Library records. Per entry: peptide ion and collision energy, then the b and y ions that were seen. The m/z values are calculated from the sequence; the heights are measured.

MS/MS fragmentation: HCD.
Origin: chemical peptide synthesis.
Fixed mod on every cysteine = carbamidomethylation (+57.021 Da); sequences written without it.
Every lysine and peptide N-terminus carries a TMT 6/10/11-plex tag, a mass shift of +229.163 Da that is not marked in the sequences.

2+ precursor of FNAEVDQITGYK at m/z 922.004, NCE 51
mz:376.276; int:22; annotation:y1
mz:377.239; int:73; annotation:b1
mz:491.282; int:100; annotation:b2
mz:539.339; int:5; annotation:y2
mz:562.319; int:40; annotation:b3
mz:596.361; int:8; annotation:y3
mz:691.361; int:44; annotation:b4
mz:697.408; int:5; annotation:y4
mz:790.430; int:6; annotation:b5
mz:905.457; int:18; annotation:b6
mz:1033.515; int:2; annotation:b7

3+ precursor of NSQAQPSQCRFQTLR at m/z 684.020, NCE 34
mz:175.119; int:100; annotation:y1
mz:288.203; int:9; annotation:y2
mz:344.213; int:23; annotation:b1
mz:389.251; int:9; annotation:y3
mz:410.743; int:5; annotation:y6²⁺
mz:431.245; int:14; annotation:b2
mz:490.758; int:5; annotation:y7²⁺
mz:517.309; int:7; annotation:y4
mz:554.788; int:4; annotation:y8²⁺
mz:559.304; int:49; annotation:b3
mz:630.341; int:59; annotation:b4
mz:646.830; int:23; annotation:y10²⁺
mz:664.378; int:17; annotation:y5
mz:693.841; int:17; annotation:b10²⁺
mz:710.859; int:6; annotation:y11²⁺
mz:746.378; int:13; annotation:y12²⁺
mz:758.399; int:63; annotation:b5
mz:767.375; int:4; annotation:b11²⁺
mz:810.407; int:11; annotation:y13²⁺
mz:831.404; int:11; annotation:b12²⁺
mz:853.923; int:20; annotation:y14²⁺
mz:881.928; int:24; annotation:b13²⁺
mz:938.470; int:28; annotation:b14²⁺
mz:942.484; int:3; annotation:b7

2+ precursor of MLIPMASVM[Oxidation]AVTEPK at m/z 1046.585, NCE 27
mz:361.211; int:9; annotation:b1
mz:376.276; int:12; annotation:y1
mz:473.328; int:53; annotation:y2
mz:474.295; int:30; annotation:b2
mz:587.379; int:100; annotation:b3
mz:602.371; int:8; annotation:y3
mz:703.419; int:14; annotation:y4
mz:753.399; int:3; annotation:y12²⁺
mz:802.487; int:5; annotation:y5
mz:809.941; int:1; annotation:y13²⁺
mz:815.472; int:5; annotation:b5
mz:873.524; int:5; annotation:y6
mz:886.509; int:6; annotation:b6
mz:1020.560; int:2; annotation:y7
mz:1206.660; int:2; annotation:y9
mz:1290.682; int:2; annotation:b10
mz:1389.751; int:2; annotation:b11
mz:1505.791; int:15; annotation:y12
mz:1619.841; int:2; annotation:b13

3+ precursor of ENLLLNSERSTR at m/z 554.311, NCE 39
mz:175.119; int:38; annotation:y1
mz:260.154; int:22; annotation:y4²⁺
mz:276.167; int:6; annotation:y2
mz:324.675; int:4; annotation:y5²⁺
mz:359.213; int:13; annotation:b1
mz:363.199; int:17; annotation:y3
mz:368.191; int:6; annotation:y6²⁺
mz:425.212; int:4; annotation:y7²⁺
mz:473.256; int:66; annotation:b2
mz:481.754; int:7; annotation:y8²⁺
mz:519.300; int:5; annotation:y4
mz:538.296; int:9; annotation:y9²⁺
mz:586.340; int:100; annotation:b3
mz:594.838; int:7; annotation:y10²⁺
mz:648.342; int:1; annotation:y5
mz:649.867; int:4; annotation:b9²⁺
mz:651.860; int:18; annotation:y11²⁺
mz:699.424; int:48; annotation:b4
mz:735.374; int:3; annotation:y6
mz:743.907; int:11; annotation:b11²⁺
mz:812.508; int:8; annotation:b5
mz:849.417; int:3; annotation:y7
mz:926.551; int:2; annotation:b6
mz:962.501; int:2; annotation:y8
mz:1075.585; int:1; annotation:y9
mz:1142.625; int:1; annotation:b8

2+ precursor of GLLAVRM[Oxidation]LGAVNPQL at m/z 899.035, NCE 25
mz:357.213; int:100; annotation:y3
mz:471.256; int:38; annotation:y4
mz:663.910; int:12; annotation:b11²⁺
mz:720.932; int:50; annotation:b12²⁺
mz:833.487; int:62; annotation:b14²⁺
mz:1326.813; int:12; annotation:b11
mz:1440.856; int:25; annotation:b12

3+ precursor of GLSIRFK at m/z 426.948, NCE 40
mz:287.192; int:31; annotation:b1
mz:376.276; int:54; annotation:y1
mz:378.750; int:12; annotation:b5²⁺
mz:396.768; int:3; annotation:y4²⁺
mz:400.276; int:54; annotation:b2
mz:440.284; int:6; annotation:y5²⁺
mz:452.284; int:2; annotation:b6²⁺
mz:487.308; int:100; annotation:b3
mz:496.826; int:3; annotation:y6²⁺
mz:523.344; int:59; annotation:y2
mz:600.392; int:16; annotation:b4
mz:879.561; int:1; annotation:y5
mz:903.561; int:2; annotation:b6

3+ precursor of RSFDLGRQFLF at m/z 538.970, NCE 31
mz:166.086; int:22; annotation:y1
mz:193.639; int:4; annotation:b1²⁺
mz:237.155; int:3; annotation:b2²⁺
mz:279.170; int:7; annotation:y2
mz:368.203; int:100; annotation:b4²⁺
mz:424.745; int:2; annotation:b5²⁺
mz:453.256; int:2; annotation:b6²⁺
mz:531.306; int:16; annotation:b7²⁺
mz:595.336; int:5; annotation:b8²⁺
mz:668.870; int:16; annotation:b9²⁺
mz:725.412; int:16; annotation:b10²⁺
mz:735.399; int:4; annotation:b4
mz:767.420; int:13; annotation:y6
mz:880.504; int:63; annotation:y7
mz:995.531; int:3; annotation:y8
mz:1142.599; int:6; annotation:y9
mz:1229.631; int:2; annotation:y10

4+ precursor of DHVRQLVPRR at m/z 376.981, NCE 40
mz:175.119; int:100; annotation:y1
mz:214.640; int:11; annotation:y3²⁺
mz:241.632; int:12; annotation:b2²⁺
mz:246.480; int:2; annotation:b4³⁺
mz:264.174; int:5; annotation:y4²⁺
mz:289.166; int:9; annotation:b5³⁺
mz:320.716; int:2; annotation:y5²⁺
mz:341.889; int:3; annotation:y8³⁺
mz:345.197; int:85; annotation:b1
mz:369.216; int:46; annotation:b4²⁺
mz:384.746; int:11; annotation:y6²⁺
mz:387.576; int:27; annotation:y9³⁺
mz:428.273; int:26; annotation:y3
mz:433.246; int:33; annotation:b5²⁺
mz:444.268; int:4; annotation:b9³⁺
mz:482.256; int:38; annotation:b2
mz:489.788; int:14; annotation:b6²⁺
mz:512.330; int:2; annotation:y8²⁺
mz:527.341; int:4; annotation:y4
mz:539.322; int:4; annotation:b7²⁺
mz:581.324; int:6; annotation:b3
mz:640.425; int:3; annotation:y5

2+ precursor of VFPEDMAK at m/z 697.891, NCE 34
mz:329.239; int:95; annotation:b1
mz:376.276; int:40; annotation:y1
mz:447.313; int:44; annotation:y2
mz:460.241; int:9; annotation:y6²⁺
mz:476.307; int:82; annotation:b2
mz:533.776; int:10; annotation:y7²⁺
mz:578.353; int:53; annotation:y3
mz:693.380; int:18; annotation:y4
mz:702.402; int:7; annotation:b4
mz:817.429; int:39; annotation:b5
mz:822.423; int:9; annotation:y5
mz:919.476; int:100; annotation:y6
mz:1019.507; int:11; annotation:b7
mz:1066.544; int:65; annotation:y7

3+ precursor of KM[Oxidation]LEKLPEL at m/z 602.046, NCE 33
mz:132.102; int:4; annotation:y1
mz:261.145; int:4; annotation:y2
mz:294.218; int:42; annotation:b1²⁺
mz:358.197; int:100; annotation:y3
mz:367.735; int:29; annotation:b2²⁺
mz:424.277; int:27; annotation:b3²⁺
mz:471.281; int:12; annotation:y4
mz:488.799; int:37; annotation:b4²⁺
mz:587.428; int:6; annotation:b1
mz:667.428; int:17; annotation:b5²⁺
mz:723.970; int:33; annotation:b6²⁺
mz:828.539; int:17; annotation:y5
mz:957.582; int:12; annotation:y6
mz:1070.666; int:8; annotation:y7
mz:1217.701; int:4; annotation:y8

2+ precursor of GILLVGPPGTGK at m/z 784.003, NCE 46
mz:287.192; int:56; annotation:b1
mz:376.276; int:10; annotation:y1
mz:400.276; int:89; annotation:b2
mz:433.297; int:19; annotation:y2
mz:513.360; int:100; annotation:b3
mz:534.345; int:7; annotation:y3
mz:591.366; int:9; annotation:y4
mz:626.444; int:44; annotation:b4
mz:688.419; int:32; annotation:y5
mz:725.512; int:8; annotation:b5
mz:782.534; int:7; annotation:b6
mz:785.472; int:20; annotation:y6
mz:842.493; int:16; annotation:y7
mz:941.562; int:3; annotation:y8

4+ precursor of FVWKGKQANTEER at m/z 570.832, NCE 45
mz:175.119; int:100; annotation:y1
mz:304.162; int:70; annotation:y2
mz:377.239; int:56; annotation:b1
mz:433.204; int:4; annotation:y3
mz:476.307; int:38; annotation:b2
mz:478.646; int:6; annotation:b6³⁺
mz:510.326; int:7; annotation:b4²⁺
mz:521.332; int:7; annotation:b7³⁺
mz:534.252; int:8; annotation:y4
mz:545.011; int:4; annotation:b8³⁺
mz:583.026; int:10; annotation:b9³⁺
mz:648.295; int:7; annotation:y5
mz:662.386; int:10; annotation:b3
mz:719.332; int:11; annotation:y6
mz:847.390; int:8; annotation:y7
mz:1261.670; int:4; annotation:y9

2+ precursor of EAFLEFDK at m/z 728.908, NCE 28
mz:359.213; int:32; annotation:b1
mz:376.276; int:100; annotation:y1
mz:430.250; int:25; annotation:b2
mz:491.303; int:11; annotation:y2
mz:577.318; int:24; annotation:b3
mz:638.371; int:25; annotation:y3
mz:690.402; int:23; annotation:b4
mz:767.414; int:22; annotation:y4
mz:819.445; int:21; annotation:b5
mz:880.498; int:17; annotation:y5
mz:966.513; int:6; annotation:b6
mz:1027.566; int:13; annotation:y6
mz:1081.540; int:40; annotation:b7
mz:1098.603; int:15; annotation:y7